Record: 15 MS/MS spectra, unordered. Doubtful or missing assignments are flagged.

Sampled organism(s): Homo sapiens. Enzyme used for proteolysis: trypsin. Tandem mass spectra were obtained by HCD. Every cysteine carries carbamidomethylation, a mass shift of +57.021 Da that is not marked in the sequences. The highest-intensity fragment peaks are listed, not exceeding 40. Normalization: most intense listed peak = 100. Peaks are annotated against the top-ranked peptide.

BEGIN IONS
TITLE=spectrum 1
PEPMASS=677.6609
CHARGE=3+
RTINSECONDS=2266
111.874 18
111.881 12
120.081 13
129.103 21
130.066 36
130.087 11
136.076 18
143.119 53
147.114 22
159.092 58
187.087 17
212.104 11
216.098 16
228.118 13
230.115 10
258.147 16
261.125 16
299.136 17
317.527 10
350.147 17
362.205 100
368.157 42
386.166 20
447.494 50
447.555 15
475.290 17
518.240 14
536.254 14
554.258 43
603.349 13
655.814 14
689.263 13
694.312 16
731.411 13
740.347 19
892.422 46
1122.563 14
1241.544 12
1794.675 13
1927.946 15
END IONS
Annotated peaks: y1 +K = 147.114 | y3 +SQ = 362.205 | y4 +L = 475.290 | y5 +Q = 603.349 | y7 +CQ[Deamidated] = 892.422 | y1-H2O = 129.103 | y1-NH3 = 130.087 | y2-NH3 = 258.147 | a2 = 143.119 | internal PGG = 212.104 | internal PGGS = 299.136 | internal PGGSS = 386.166 | immonium W = 159.092
Likeliest peptide: AVPGGSSPAWTQCQ[Deamidated]QLSQK
Probability: 0.80
Close rivals: AVPGGSSPAWTQ[Deamidated]CQQLSQK 0.10

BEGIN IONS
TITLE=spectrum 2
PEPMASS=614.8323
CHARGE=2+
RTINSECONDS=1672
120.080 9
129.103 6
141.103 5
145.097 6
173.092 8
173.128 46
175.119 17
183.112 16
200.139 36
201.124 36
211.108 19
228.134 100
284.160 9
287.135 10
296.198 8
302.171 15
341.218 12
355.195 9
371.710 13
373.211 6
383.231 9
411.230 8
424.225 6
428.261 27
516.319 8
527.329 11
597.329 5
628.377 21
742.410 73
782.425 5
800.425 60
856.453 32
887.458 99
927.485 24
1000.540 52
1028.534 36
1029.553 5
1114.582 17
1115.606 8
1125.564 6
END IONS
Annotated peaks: y1 +R = 175.119 | y4 +GPV = 428.261 | y5 +V = 527.329 | y6 +T = 628.377 | y9 +SGD = 887.458 | y10 +L = 1000.540 | y11 +N = 1114.582 | b2 +LN = 228.134 | b3 +L = 341.218 | b2-NH3 = 211.108 | a2 = 200.139 | internal LS-CO = 173.128 | internal LS-H2O = 183.112 | internal LS = 201.124 | internal TVGP = 355.195
Likeliest peptide: LNLSGDTVGPVR via the M+1 peak
Probability: 0.90
Close rivals: -

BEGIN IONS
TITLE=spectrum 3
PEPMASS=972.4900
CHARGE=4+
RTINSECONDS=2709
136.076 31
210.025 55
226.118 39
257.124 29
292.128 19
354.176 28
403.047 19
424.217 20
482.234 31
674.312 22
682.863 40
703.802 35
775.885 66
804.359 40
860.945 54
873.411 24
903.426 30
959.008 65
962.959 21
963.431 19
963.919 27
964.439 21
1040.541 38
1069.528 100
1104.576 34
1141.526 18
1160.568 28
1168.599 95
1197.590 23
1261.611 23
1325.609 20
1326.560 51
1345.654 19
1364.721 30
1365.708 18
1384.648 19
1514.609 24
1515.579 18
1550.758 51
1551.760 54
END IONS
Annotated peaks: y4 = 424.217 | y6 +SY = 674.312 | y8 +AQ = 873.411 | y10 +PV = 1069.528 | y11 +Q = 1197.590 | y14 +PQQ = 1550.758 | y14++ = 775.885 | y23++ = 1261.611 | b11 = 1364.721 | b11++ = 682.863 | b15++ = 860.945 | b17++ +PV = 959.008 | b18++ +Y = 1040.541 | b19++ +Q = 1104.576 | b20++ +Q = 1168.599 | internal QP = 226.118 | internal QQ = 257.124 | internal YQ = 292.128 | internal QQP = 354.176 | internal QQQP = 482.234 | immonium Y = 136.076 | y14 13C = 1551.760
Likeliest peptide: RPLEQQQPHHIPTSAPVYQQPQQQPVAQSYGGYK via the M+1 peak
Probability: 0.90
Close rivals: -

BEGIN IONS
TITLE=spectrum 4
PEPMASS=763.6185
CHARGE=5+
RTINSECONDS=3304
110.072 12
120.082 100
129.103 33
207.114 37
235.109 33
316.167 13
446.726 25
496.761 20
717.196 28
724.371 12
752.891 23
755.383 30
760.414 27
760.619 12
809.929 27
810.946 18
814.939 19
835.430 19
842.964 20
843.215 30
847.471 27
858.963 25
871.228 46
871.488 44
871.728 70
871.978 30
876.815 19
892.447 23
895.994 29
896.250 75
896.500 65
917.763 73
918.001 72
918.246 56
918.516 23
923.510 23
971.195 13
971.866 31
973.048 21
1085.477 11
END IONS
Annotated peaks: y6 = 755.383 | y7 +H = 892.447 | y7++ = 446.726 | y12++ = 724.371 | y13++ +G = 752.891 | y15++ +VL = 858.963 | y22+++ = 847.471 | y25+++ +HFS = 971.195 | b2 +FS = 235.109 | b3-H2O = 316.167 | a2 = 207.114 | immonium H = 110.072 | immonium F = 120.082
Likeliest peptide: FSVNLDVKHFSPEELKVKVLGDVIEVHGKHEER
Probability: 0.90
Close rivals: -

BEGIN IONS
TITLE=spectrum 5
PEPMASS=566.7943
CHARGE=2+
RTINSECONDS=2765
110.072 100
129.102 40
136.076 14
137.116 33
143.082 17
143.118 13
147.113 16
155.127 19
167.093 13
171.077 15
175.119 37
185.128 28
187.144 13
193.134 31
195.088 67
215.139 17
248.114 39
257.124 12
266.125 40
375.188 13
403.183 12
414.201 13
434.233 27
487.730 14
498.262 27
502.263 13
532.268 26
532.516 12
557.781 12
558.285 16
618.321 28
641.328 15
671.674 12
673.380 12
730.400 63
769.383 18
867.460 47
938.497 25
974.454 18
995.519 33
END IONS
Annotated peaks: y1 +R = 175.119 | y6 = 673.380 | y7 +G = 730.400 | y8 +H = 867.460 | y8++ = 434.233 | y9 +A = 938.497 | y10 +G = 995.519 | y10++ = 498.262 | b2 +HG = 195.088 | b3 +A = 266.125 | b4 +H = 403.183 | b3-H2O = 248.114 | a2 = 167.093 | a4 = 375.188 | internal AA = 143.082 | internal AL = 185.128 | immonium H = 110.072
Likeliest peptide: HGAHGAALWGR
Probability: 0.99
Close rivals: -

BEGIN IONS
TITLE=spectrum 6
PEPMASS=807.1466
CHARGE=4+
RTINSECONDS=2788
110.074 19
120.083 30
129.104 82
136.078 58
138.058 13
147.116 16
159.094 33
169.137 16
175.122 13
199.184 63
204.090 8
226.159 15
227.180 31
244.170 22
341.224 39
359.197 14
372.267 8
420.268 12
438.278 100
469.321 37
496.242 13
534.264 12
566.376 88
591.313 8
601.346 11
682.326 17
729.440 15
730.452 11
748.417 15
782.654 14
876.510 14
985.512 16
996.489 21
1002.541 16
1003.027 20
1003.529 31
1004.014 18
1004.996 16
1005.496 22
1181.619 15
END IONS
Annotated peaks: y1 +K = 147.116 | y2 +P = 244.170 | y3 +P = 341.224 | y4 +P = 438.278 | y5 +Y = 601.346 | y6 +F = 748.417 | y1-H2O = 129.104 | y2-H2O = 226.159 | y4-H2O = 420.268 | y17-NH3++ = 985.512 | b10-H2O = 1005.496 | immonium F = 120.083 | immonium Y = 136.078 | immonium W = 159.094
Likeliest peptide: [Gln->pyro-Glu]-QEVWLANGAAESRGLRVCEDGPVFYPPPK
Probability: 0.60
Close rivals: -

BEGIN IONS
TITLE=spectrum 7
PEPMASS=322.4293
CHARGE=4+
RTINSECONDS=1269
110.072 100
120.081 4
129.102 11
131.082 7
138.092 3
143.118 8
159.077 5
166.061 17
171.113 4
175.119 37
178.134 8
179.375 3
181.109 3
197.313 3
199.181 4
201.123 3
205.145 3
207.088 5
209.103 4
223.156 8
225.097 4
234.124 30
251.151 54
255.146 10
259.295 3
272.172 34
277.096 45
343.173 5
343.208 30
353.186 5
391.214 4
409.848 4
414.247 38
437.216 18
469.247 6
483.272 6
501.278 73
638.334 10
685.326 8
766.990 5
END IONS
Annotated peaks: y1 +R = 175.119 | y2 +P = 272.172 | y3 +A = 343.208 | y4 +A = 414.247 | y5 +S = 501.278 | y6 +H = 638.334 | y2-NH3 = 255.146 | y5-H2O = 483.272 | internal SA-CO = 131.082 | internal IG-CO = 143.118 | internal SA = 159.077 | internal IG = 171.113 | internal SI = 201.123 | internal HS-H2O = 207.088 | internal LH-CO = 223.156 | internal HS = 225.097 | internal LH = 251.151 | immonium H = 110.072
Likeliest peptide: [Acetyl]-VLHSIGHSAAPR
Probability: 0.99
Close rivals: -

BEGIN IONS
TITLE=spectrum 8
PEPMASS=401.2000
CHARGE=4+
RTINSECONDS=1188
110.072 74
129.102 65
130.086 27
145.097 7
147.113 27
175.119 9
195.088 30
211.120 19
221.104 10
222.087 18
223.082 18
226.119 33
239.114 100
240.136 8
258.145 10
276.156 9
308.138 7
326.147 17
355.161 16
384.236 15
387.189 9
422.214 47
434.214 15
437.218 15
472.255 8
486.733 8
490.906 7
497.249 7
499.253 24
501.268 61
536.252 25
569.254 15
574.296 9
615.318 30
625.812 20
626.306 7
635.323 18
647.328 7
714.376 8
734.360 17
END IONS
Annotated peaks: y1 +K = 147.113 | y2 +E = 276.156 | y4 +PQ = 501.268 | y5 +N = 615.318 | y1-H2O = 129.102 | y1-NH3 = 130.086 | y2-H2O = 258.145 | y3-NH3 = 387.189 | internal THS-H2O = 308.138 | internal THS = 326.147 | internal PQE = 355.161 | internal PQAH = 434.214 | immonium H = 110.072
Likeliest peptide: ITHSPQAHDNPQEK
Probability: 0.90
Close rivals: -

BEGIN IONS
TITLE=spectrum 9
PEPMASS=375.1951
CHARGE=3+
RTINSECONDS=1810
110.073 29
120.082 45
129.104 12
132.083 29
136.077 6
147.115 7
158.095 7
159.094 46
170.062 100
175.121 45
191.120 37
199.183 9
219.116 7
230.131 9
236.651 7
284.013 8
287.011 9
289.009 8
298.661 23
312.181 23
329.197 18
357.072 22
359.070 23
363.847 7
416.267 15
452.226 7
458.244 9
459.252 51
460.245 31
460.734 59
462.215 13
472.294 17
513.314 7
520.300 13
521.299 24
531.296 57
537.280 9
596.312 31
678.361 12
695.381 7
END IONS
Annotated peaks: -
Likeliest peptide: no peptide assigned

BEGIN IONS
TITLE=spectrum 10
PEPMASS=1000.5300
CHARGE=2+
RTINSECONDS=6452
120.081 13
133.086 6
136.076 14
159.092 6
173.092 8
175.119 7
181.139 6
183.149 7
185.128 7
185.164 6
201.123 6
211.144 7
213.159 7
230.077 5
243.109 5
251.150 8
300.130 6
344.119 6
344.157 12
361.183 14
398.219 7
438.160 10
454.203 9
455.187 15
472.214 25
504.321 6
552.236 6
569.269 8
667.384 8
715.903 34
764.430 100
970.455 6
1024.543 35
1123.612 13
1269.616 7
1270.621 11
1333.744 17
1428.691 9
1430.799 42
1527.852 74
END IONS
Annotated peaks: y1 +R = 175.119 | y9 = 1024.543 | y10 +V = 1123.612 | y12 +PL = 1333.744 | y13 +P = 1430.799 | y13++ = 715.903 | y14 +P = 1527.852 | y14++ = 764.430 | b2 +AT = 173.092 | b4 +GN = 344.157 | b5 +Q = 472.214 | b6 +P = 569.269 | b5-H2O = 454.203 | b5-NH3 = 455.187 | b6-NH3 = 552.236 | internal PL-CO = 183.149 | internal LV-CO = 185.164 | internal LS = 201.123 | internal PL = 211.144 | internal LV = 213.159 | internal NQ = 243.109 | internal GNQ = 300.130 | internal PPPLV = 504.321 | immonium Y = 136.076
Likeliest peptide: ATGNQPPPLVGTYNTLLSR via the M+1 peak
Probability: 0.90
Close rivals: -

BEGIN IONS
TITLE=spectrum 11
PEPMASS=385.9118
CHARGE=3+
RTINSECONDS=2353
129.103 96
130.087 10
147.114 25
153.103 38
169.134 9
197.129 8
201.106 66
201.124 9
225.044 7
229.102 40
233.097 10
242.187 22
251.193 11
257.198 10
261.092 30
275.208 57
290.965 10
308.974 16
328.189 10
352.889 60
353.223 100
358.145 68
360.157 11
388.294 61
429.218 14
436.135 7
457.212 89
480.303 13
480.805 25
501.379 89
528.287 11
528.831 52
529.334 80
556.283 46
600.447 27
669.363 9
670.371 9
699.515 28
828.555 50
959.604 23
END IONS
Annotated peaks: y1 +K = 147.114 | y2 +K = 275.208 | y3 +L = 388.294 | y4 +L = 501.379 | y4++ = 251.193 | y5 +V = 600.447 | y6 +V = 699.515 | y7 +E = 828.555 | y8 +M = 959.604 | y8++ = 480.303 | y9++ +P = 528.831 | y9+++ = 352.889 | b2 +VP = 197.129 | b4 +ME = 457.212 | b5 +V = 556.283 | y1-H2O = 129.103 | y1-NH3 = 130.087 | y2-H2O = 257.198 | a2 = 169.134 | a4 = 429.218 | a5 = 528.287 | internal PM-CO = 201.106 | internal PM = 229.102 | internal ME-CO = 233.097 | internal LK = 242.187 | internal ME = 261.092 | internal EVV = 328.189 | internal PME = 358.145 | internal PMEVVL = 669.363
Likeliest peptide: VPMEVVLLKK
Probability: 0.99
Close rivals: -

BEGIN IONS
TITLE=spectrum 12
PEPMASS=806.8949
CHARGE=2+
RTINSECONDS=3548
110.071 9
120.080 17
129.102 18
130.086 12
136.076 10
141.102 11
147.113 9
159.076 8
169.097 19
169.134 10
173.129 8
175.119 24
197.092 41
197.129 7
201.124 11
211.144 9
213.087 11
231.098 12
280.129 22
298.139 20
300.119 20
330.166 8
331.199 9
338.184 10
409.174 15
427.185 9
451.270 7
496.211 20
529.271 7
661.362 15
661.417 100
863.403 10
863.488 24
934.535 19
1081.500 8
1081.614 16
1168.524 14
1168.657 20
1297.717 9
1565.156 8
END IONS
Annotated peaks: y1 +R = 175.119 | y2 +Y = 338.184 | y3 +L = 451.270 | b2-H2O = 197.092 | b3-H2O = 298.139 | b4-H2O = 427.185 | internal SDP = 300.119 | immonium F = 120.080 | immonium Y = 136.076
Likeliest peptide: [Acetyl]-TATESFASDPILYR
Probability: 0.60
Close rivals: -

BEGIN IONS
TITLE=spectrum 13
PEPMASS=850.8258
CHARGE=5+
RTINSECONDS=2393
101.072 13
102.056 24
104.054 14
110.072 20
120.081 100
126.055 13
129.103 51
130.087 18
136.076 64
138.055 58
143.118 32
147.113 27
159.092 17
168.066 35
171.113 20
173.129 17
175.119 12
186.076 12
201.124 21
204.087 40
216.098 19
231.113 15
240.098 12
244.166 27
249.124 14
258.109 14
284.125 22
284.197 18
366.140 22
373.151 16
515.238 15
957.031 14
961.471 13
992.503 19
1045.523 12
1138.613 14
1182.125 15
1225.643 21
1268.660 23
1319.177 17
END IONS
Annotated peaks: y1 +K = 147.113 | y14++ = 957.031 | y20++ = 1268.660 | y21++ +T = 1319.177 | y1-H2O = 129.103 | y1-NH3 = 130.087 | b3-NH3 = 284.125 | immonium Q = 101.072 | immonium E = 102.056 | immonium M = 104.054 | immonium F = 120.081 | immonium Y = 136.076 | immonium W = 159.092
Likeliest peptide: NSVDELNNNVEAVSQTSSSSFQYMYLLKDLWQKRQK
Probability: 0.60
Close rivals: -

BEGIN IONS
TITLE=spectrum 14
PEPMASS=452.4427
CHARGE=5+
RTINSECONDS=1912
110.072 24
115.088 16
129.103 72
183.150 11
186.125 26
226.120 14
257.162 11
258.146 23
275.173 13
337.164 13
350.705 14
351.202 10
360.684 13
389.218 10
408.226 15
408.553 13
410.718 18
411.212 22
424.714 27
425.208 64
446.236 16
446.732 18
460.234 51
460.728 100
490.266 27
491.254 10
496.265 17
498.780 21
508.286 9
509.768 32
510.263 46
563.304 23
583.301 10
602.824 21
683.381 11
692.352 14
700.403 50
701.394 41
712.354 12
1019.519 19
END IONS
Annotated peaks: y2 +QK = 275.173 | y3 +N = 389.218 | y4 +T = 490.266 | y6 +PI = 700.403 | y6++ = 350.705 | b3 +AQH = 337.164 | b5 +VF = 583.301 | b6 +Q[Deamidated] = 712.354 | b7++ +H = 425.208 | b8++ +A = 460.728 | b9 +V = 1019.519 | b9++ = 510.263 | y1-H2O = 129.103 | y2-H2O = 257.162 | y2-NH3 = 258.146 | y6-NH3 = 683.381 | y9-H2O++ = 498.780 | y10-NH3++ = 563.304 | internal GK = 186.125 | internal PQ = 226.120 | immonium H = 110.072
Likeliest peptide: AQHVFQ[Deamidated]HAVPQEGKPITNQK
Probability: 0.95
Close rivals: -

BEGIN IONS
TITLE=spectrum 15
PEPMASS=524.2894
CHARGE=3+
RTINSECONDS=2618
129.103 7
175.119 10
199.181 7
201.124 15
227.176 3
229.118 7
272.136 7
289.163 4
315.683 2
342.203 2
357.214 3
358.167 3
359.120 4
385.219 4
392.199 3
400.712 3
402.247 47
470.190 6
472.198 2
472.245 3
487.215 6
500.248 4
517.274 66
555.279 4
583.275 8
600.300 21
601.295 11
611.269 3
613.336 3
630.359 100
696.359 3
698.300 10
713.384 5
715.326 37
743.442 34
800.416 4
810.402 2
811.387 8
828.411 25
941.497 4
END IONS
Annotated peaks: y1 +R = 175.119 | y2 +N = 289.163 | y3 +L = 402.247 | y4 +D = 517.274 | y5 +I = 630.359 | y5++ = 315.683 | y6 +L = 743.442 | b2 +DI = 229.118 | b3 +K = 357.214 | b4 +D = 472.245 | b6 +EN = 715.326 | b6++ = 358.167 | b7 +I = 828.411 | b8 +L = 941.497 | y2-NH3 = 272.136 | y3-NH3 = 385.219 | y4-NH3 = 500.248 | y5-NH3 = 613.336 | b5-H2O = 583.275 | b6-NH3 = 698.300 | b7-H2O = 810.402 | b7-NH3 = 811.387 | a2 = 201.124 | a7 = 800.416 | internal IL-CO = 199.181 | internal IL = 227.176 | internal LID = 342.203 | internal DEN = 359.120 | internal KDEN = 487.215
Likeliest peptide: DIKDENILIDLNR
Probability: 0.99
Close rivals: -